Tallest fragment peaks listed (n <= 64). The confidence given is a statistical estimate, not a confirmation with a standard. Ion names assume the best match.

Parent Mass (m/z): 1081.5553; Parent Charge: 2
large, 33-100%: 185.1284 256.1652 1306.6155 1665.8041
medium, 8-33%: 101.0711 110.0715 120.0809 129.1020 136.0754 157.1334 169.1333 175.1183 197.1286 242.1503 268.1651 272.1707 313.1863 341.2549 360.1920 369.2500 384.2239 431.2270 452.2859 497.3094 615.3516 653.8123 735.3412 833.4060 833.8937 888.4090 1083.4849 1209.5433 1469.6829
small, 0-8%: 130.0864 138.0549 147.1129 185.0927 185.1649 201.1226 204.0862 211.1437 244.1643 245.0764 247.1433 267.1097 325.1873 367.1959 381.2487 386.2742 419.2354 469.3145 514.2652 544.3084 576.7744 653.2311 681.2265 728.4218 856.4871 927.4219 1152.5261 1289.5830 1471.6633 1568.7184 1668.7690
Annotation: 1306.6155 (y14), 256.1652 (b3), 185.1284 (b2), 1665.8041 (y17), 653.8123 (y14(2+)), 369.2500 (b4), 157.1334 (a2), 313.1863 (ALQ internal), 197.1286 (PV internal), 136.0754 (imm(Y)), 1469.6829 (y15), 341.2549 (a4), 833.4060 (y17(2+)), 497.3094 (b5), 242.1503 (LQ internal), 735.3412 (y15(2+)), 360.1920 (PVY internal), 120.0809 (imm(F)), 175.1183 (y1), 101.0711 (imm(Q)), 272.1707 (y2), 169.1333 (PV-CO internal), 1209.5433 (y13), 1152.5261 (y12), 927.4219 (y9), 1289.5830 (y14-NH3), 576.7744 (y12(2+)), 856.4871 (b8), 325.1873 (QPV internal), 419.2354 (y3), 469.3145 (a5), 514.2652 (PVYPG internal)
First choice: ALALQPVYPGPGAGSSGGYFPR
Posterior probability: 99%
PTMs: none; Protein match: Krueppel-like factor 1 (KLF1, Q13351); Neutral mass: 2161.096 Da

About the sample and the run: In terms of species, the sample is from Homo sapiens. Recorded for this sample: strain: primary erythroid progenitor (CFU-E) cells; material: whole cell lysate; clinical group: healthy donor; treatment: unstimulated, growth factor deprived; method: label-free LC-MS/MS, Q Exactive. The digest was prepared with trypsin. These are HCD spectra.